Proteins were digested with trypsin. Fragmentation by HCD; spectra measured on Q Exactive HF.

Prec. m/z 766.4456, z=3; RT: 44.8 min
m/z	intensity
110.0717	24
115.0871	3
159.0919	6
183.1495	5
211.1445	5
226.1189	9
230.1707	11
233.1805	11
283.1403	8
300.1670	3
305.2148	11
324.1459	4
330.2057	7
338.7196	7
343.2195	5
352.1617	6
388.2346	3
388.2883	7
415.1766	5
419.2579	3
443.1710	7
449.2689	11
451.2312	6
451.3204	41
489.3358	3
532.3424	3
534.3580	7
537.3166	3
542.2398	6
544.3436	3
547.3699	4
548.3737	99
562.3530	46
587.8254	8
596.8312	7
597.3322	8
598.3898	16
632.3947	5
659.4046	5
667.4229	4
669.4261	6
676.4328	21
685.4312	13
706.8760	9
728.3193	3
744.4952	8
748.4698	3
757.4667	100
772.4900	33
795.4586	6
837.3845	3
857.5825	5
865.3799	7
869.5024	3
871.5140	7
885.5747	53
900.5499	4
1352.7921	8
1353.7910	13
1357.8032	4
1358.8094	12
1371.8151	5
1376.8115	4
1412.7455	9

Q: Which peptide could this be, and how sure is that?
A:
1. [TMTpro]-GSLPILPQGC[Carbamidomethyl]VWHPK[TMTpro] [very high, 99%]

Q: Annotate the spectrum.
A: 110.0717 imm. H | 159.0919 imm. W | 183.1495 int(LP-CO) | 211.1445 int(LP) | 226.1189 int(PQ) | 283.1403 int(PQG) | 305.2148 cleaved tag | 324.1459 int(WH) | 343.2195 y3++ | 443.1710 int(PQGC[Carbamidomethyl]) | 449.2689 b2 | 451.3204 y1 | 534.3580 a3 | 542.2398 int(PQGC[Carbamidomethyl]V) | 544.3436 b3-H2O | 548.3737 y2 | 562.3530 b3 | 659.4046 b4 | 667.4229 y3-H2O | 685.4312 y3 | 706.8760 y9++ | 728.3193 int(PQGC[Carbamidomethyl]VW) | 744.4952 a5 | 772.4900 b5 | 857.5825 a6 | 871.5140 y4 | 885.5747 b6 | 1412.7455 y9

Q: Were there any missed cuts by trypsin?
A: Zero missed sites.

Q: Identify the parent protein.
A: WD repeat and coiled-coil-containing protein (WDCP, Q9H6R7), residues 110 to 124.

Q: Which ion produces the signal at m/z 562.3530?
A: The peak at m/z 562.3530 belongs to b3, i.e. the first 3 residues (GSL), charge 1+.

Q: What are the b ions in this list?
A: b2, b3, b4, b5 and b6.